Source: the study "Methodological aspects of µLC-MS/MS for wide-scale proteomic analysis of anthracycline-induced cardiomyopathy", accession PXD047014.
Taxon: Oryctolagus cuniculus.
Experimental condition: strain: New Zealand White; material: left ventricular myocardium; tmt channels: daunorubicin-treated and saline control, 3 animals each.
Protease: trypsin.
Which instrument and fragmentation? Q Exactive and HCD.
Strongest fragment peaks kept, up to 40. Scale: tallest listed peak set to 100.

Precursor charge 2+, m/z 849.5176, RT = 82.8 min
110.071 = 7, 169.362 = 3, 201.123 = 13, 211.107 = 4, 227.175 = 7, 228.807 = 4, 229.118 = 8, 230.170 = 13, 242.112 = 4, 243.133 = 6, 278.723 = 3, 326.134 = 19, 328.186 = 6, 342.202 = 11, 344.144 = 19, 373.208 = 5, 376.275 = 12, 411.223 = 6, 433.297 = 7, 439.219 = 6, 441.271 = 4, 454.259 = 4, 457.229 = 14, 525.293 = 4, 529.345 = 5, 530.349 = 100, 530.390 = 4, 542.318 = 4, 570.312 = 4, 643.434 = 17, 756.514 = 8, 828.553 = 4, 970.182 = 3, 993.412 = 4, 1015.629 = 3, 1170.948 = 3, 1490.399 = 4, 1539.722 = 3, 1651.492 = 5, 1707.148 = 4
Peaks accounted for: 201.123: a2; 211.107: b2-H2O; 227.175: int. IL; 229.118: b2; 230.170: whole tag; 326.134: b3-H2O; 328.186: int. VDI; 342.202: int. DIL; 344.144: b3; 373.208: int. ISTA; 376.275: y1; 433.297: y2; 439.219: b4-H2O; 441.271: int. VDIL; 457.229: b4; 530.349: y3; 542.318: a5; 570.312: b5; 643.434: y4; 756.514: y5; 1015.629: y8
What it could be: {"EVDILISTALIPGK(tmt)": 0.99}
Mass error: +1.7 ppm; Backbone bonds with an ion: 10 of 13; Taxon: Oryctolagus cuniculus; Measured neutral mass: 1697.021 Da